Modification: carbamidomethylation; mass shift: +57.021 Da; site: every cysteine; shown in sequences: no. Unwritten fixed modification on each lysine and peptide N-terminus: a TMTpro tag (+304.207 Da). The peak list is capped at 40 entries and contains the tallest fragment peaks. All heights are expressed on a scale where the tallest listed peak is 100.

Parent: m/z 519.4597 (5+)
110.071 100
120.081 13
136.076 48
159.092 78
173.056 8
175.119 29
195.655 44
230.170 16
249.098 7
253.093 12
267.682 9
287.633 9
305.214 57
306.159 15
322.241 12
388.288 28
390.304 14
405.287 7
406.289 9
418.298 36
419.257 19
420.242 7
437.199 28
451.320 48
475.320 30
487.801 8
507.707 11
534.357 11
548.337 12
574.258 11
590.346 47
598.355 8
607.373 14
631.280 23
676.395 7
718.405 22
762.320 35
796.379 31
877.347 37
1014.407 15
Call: IGDQWDKQHDMGHMMR - 99%
PTMs: only the fixed ones | Precursor error: -0.9 ppm | Bond coverage: 12 of 15 | Source protein: Fibronectin (FN1, P02751) | Location: 480-495 | Taxon: Homo sapiens | Observed mass: 2592.262 Da
Peak labels: 110.071 (Imm-H), 159.092 (Imm-W), 173.056 (internal GD), 175.119 (y1), 253.093 (internal HD), 287.633 (y4^2+), 305.214 (tag ion), 306.159 (y2), 390.304 (a1), 418.298 (b1), 437.199 (y3), 475.320 (b2), 507.707 (y8^2+), 548.337 (internal DK), 574.258 (y4), 590.346 (b3), 631.280 (y5), 676.395 (internal DKQ), 718.405 (b4), 762.320 (y6), 877.347 (y7), 1014.407 (y8)

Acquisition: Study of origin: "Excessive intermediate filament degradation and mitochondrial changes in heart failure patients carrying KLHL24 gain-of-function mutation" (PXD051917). The sample material stems from Homo sapiens. Proteins were cut into peptides with trypsin. Acquisition details: instrument Orbitrap Exploris 480, fragmentation HCD.